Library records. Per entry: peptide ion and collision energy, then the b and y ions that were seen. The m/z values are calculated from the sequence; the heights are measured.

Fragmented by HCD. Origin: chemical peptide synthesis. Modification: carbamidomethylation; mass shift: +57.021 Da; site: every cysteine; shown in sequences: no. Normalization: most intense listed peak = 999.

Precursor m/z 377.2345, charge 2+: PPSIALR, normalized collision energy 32
175.119; 160 y1
195.113; 30 b2
282.145; 20 b3
288.203; 30 y2
328.708; 320 y6++
359.240; 130 y3
466.266; 20 b5
472.324; 190 y4
559.356; 619 y5
656.409; 999 y6

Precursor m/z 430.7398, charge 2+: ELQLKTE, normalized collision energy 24
148.060; 153 y1
243.134; 744 b2
249.108; 265 y2
309.676; 285 y5++
366.219; 82 y6++
371.193; 71 b3
377.203; 816 y3
484.277; 20 b4
490.287; 816 y4
618.346; 999 y5
713.419; 31 b6
731.430; 20 y6

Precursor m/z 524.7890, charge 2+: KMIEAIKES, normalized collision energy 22
106.050; 50 y1
235.092; 210 y2
260.143; 170 b2
363.187; 290 y3
373.227; 120 b3
472.268; 999 b8++
476.271; 100 y4
502.269; 80 b4
547.309; 140 y5
573.307; 120 b5
676.351; 200 y6
686.391; 490 b6
789.435; 470 y7
814.486; 400 b7
920.476; 619 y8
943.528; 30 b8

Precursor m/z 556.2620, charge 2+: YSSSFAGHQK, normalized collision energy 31
147.113; 80 y1
251.103; 420 b2
275.171; 140 y2
338.135; 30 b3
344.182; 70 y6++
387.698; 100 y7++
412.230; 110 y3
431.214; 230 y8++
469.252; 280 y4
474.730; 240 y9++
540.289; 460 y5
687.357; 360 y6
774.389; 410 y7
837.353; 30 b8
861.421; 999 y8
948.453; 619 y9
965.411; 40 b9

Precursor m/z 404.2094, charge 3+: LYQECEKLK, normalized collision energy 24
147.113; 80 y1
260.197; 40 y2
277.155; 90 b2
339.186; 20 y5++
388.292; 30 y3
403.707; 40 y6++
467.737; 460 y7++
517.334; 30 y4
532.758; 10 b8++
549.268; 999 y8++
677.365; 90 y5
806.408; 220 y6
934.466; 20 y7
951.424; 30 b7

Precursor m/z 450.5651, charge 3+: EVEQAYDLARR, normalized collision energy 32
175.119; 230 y1
201.632; 10 y3++
229.118; 70 b2
258.174; 460 y4++
315.688; 150 y5++
397.219; 370 y6++
402.257; 20 y3
432.738; 819 y7++
496.767; 509 y8++
515.341; 100 y4
561.289; 999 y9++
610.823; 90 y10++
793.432; 20 y6
864.469; 20 y7